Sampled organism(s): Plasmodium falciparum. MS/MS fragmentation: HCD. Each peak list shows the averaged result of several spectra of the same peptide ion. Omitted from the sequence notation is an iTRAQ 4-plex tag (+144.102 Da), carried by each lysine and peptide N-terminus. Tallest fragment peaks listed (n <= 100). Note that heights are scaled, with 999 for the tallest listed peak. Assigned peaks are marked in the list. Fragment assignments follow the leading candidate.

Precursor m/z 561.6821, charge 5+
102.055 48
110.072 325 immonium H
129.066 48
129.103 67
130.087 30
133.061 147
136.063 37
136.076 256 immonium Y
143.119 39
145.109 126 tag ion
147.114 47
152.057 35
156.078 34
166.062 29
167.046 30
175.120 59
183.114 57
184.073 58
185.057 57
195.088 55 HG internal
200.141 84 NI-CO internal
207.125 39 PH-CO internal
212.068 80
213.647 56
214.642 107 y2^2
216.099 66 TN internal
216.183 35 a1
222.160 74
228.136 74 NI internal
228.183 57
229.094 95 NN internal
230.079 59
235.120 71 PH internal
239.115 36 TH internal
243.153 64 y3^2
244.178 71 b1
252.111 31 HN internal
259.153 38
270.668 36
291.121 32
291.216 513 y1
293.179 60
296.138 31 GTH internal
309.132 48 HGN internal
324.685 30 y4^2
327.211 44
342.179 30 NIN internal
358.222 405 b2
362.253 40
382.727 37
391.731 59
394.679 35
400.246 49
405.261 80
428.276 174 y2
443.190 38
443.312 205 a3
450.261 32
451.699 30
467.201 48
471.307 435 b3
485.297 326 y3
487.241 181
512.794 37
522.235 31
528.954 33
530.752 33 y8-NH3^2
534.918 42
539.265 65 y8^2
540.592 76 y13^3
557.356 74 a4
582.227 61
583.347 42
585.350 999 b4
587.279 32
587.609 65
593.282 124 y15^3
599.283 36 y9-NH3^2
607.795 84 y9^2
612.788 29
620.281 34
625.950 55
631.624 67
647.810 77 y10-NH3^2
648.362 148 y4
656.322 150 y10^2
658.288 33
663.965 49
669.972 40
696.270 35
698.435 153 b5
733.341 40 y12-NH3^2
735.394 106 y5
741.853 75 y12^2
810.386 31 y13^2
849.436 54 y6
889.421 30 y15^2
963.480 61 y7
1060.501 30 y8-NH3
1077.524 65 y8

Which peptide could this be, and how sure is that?
VNINITNNGTHGNPHNNNSYGHK - firm

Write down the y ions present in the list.
y1, y2, y3, y4, y5, y6, y7, y8, y9, y10, y12, y13 and y15.

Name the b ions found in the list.
b1, b2, b3, b4 and b5.

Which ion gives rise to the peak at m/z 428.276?
The ion y2 accounts for m/z 428.276: the last 2 residues (HK), charge 1+.